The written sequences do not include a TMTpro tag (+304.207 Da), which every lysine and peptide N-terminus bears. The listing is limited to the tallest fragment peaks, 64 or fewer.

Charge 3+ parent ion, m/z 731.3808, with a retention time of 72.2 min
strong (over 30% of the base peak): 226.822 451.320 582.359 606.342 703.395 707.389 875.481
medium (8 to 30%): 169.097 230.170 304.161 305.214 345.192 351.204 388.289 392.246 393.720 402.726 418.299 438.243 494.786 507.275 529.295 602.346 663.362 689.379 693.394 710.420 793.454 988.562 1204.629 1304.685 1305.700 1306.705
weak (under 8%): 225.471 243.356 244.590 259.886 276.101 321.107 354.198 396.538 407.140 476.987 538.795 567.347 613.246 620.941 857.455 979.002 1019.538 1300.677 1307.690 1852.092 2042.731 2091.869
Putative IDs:
1. SDVTPALSEMM[+15.9949]QMK - 90%
2. SDVTPALSEM[+15.9949]MQMK - 5%
Too few site-determining ions to place the modification firmly.
Modified residues: oxidation on M11
Elemental formula: C80[13C]14H160N18[15N]4O30S3
Monoisotopic mass: 2191.1184 Da
Error: +1.0 ppm
Matched intensity: 52%
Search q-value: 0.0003
Order taken from the database: P5-A6, S8-E9
Labelled peaks for the first candidate: y1 451.320 | y2 582.359 | y3 710.420 | y4 857.455 | b1 392.246 | b2 507.275 | b3 606.342 | b4 707.389 | b6 875.481 | b7 988.562 | b9 1204.629 | y3-NH3 693.394 | y4-CH4SO 793.454 | b4-H2O 689.379 | internal PA 169.097 | internal M[+15.9949]Q 276.101 | internal MM[+15.9949]Q 407.140 | intact tag 305.214

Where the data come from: Protein digestion was performed with trypsin. Spectra from Orbitrap Fusion Lumos.